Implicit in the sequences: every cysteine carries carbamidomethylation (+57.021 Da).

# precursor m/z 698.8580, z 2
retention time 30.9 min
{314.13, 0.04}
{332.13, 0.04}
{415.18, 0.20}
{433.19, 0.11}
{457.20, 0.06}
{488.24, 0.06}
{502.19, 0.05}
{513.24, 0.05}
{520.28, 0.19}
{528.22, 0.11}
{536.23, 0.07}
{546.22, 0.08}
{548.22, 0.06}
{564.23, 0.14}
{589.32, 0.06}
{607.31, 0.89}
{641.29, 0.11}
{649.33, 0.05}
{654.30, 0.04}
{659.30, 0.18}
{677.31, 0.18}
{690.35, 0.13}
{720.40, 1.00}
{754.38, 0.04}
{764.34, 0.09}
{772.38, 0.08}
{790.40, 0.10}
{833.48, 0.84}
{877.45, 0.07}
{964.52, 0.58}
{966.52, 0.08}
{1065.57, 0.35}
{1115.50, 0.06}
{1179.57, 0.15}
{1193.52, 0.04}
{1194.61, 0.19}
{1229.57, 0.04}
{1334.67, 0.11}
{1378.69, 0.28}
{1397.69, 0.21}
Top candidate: TTETMILSPTFR
Confidence in the match: 99%
Precursor mass error: -3.8 ppm | Matched intensity: 74% | Stretches of unproven order: P9-R12
Ions assigned:
- b3-H2O, 314.13
- b4-H2O, 415.18
- b4, 433.19
- y4, 520.28
- a5, 536.23
- b5-H2O, 546.22
- b5, 564.23
- y5, 607.31
- b6-H2O, 659.30
- b6, 677.31
- prec-NH3²⁺, 690.35
- y6, 720.40
- b7-H2O, 772.38
- b7, 790.40
- y7, 833.48
- y8, 964.52
- y9, 1065.57
- y10, 1194.61

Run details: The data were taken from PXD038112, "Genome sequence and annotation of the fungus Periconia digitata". Species: Periconia digitata. Experimental condition: strain: Y3 (CNCM I-4278); material: mycelium. Peptides were generated by digestion with trypsin. Note that the instrument was timsTOF Pro.